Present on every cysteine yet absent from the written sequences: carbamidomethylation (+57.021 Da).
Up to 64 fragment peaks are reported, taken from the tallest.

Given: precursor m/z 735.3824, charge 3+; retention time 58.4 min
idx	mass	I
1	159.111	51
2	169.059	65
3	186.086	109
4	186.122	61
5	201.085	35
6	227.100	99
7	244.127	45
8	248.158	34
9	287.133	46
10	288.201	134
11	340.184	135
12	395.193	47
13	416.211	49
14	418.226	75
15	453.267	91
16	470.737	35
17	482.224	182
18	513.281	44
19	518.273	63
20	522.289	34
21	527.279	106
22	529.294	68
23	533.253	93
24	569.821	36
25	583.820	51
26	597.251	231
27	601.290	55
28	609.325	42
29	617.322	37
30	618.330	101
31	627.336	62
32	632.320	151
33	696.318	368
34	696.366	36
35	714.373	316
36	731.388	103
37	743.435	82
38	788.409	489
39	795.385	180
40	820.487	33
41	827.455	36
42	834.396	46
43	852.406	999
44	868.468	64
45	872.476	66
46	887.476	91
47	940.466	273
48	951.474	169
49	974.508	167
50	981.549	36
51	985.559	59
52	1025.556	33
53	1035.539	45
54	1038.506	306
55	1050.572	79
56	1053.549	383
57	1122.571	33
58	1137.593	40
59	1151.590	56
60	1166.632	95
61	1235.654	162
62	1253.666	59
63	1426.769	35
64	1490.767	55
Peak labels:
169.059 b2-NH3
186.086 b2
186.122 int. GK
227.100 int. PE
244.127 int. SVG
248.158 y2
287.133 b3
340.184 int. IPE
395.193 y3
416.211 int. TEGK
418.226 y4-CH4SO
453.267 int. IPEL
470.737 b9++
482.224 y4
518.273 b10-H2O++
527.279 b10++
533.253 y5-CH4SO
583.820 b11++
597.251 y5
601.290 b6
618.330 b12-H2O++
627.336 b12++
632.320 y6-CH4SO
696.318 y6
696.366 b7-H2O
714.373 b7
731.388 y7-CH4SO
788.409 y8-CH4SO
795.385 y7
834.396 y8-H2O
852.406 y8
887.476 y9-CH4SO
940.466 b9
951.474 y9
974.508 y10-CH4SO
1025.556 a10
1035.539 b10-H2O
1038.506 y10
1053.549 b10
1151.590 y11
1166.632 b11
1235.654 b12-H2O
1253.666 b12
1426.769 y14-CH4SO
1490.767 y14
Candidate sequences:
- GQTEGKIPELLSVGVVDSM[Oxidation]TK [0.99]
Chemical formula: C94H162N24O34S; Mass error: -6.9 ppm; Share of listed intensity explained: 86%; Species: Mus musculus; Order not shown by the fragments: G1-Q2, E4-K6, P8-E9, T20-K21

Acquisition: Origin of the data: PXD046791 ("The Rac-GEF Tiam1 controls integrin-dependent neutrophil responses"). Sample from Mus musculus. Experimental condition: material: neutrophils; treatment: fMLP; bait GST-Rac1-G15A; extract: GST-Rac1-G15A pull-down, high-pH reversed-phase fractions. The proteins underwent trypsin digestion. Setup: Orbitrap Fusion Lumos, HCD.